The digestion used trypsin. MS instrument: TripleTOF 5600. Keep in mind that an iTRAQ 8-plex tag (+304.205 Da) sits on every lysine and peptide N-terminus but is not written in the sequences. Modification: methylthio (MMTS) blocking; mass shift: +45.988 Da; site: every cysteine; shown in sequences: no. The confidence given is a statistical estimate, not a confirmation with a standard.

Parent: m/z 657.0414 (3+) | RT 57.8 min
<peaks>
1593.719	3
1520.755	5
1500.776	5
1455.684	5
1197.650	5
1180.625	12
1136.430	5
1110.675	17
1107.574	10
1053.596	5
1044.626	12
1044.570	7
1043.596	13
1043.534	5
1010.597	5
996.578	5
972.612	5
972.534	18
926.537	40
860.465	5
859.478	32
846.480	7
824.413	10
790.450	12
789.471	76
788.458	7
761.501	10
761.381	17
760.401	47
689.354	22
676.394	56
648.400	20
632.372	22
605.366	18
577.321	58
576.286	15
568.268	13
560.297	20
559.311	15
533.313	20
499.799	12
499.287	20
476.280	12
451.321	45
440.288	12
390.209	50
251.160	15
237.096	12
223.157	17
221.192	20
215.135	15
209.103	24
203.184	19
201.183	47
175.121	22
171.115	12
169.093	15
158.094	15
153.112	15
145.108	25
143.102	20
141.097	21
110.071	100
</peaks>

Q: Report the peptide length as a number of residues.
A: Its length is 16 residues.

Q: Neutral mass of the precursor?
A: 1968.102 Da, calculated as (m/z − 1.00728) × 3.

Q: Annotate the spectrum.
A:
175.121,y1
390.209,y3
689.354,y6
760.401,y7
859.478,y8
972.534,y9
1043.596,y10
1180.625,y11
476.280,b2
577.321,b3
676.394,b4
789.471,b5
926.537,b6
499.287,b7²⁺
1110.675,b8
605.366,b9²⁺
790.450,b13²⁺
158.094,y1-NH3
559.311,b3-H2O
560.297,b3-NH3
632.372,b10-NH3²⁺
648.400,a4
171.115,internal-VA
209.103,internal-HA
110.071,imm(H)

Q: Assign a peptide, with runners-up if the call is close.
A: GNTVLHALVAIADNTR
Assignment confidence: 99%

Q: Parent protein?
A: Transient receptor potential cation channel subfamily V member 4 (TRPV4, Q9HBA0), residues 321 to 336.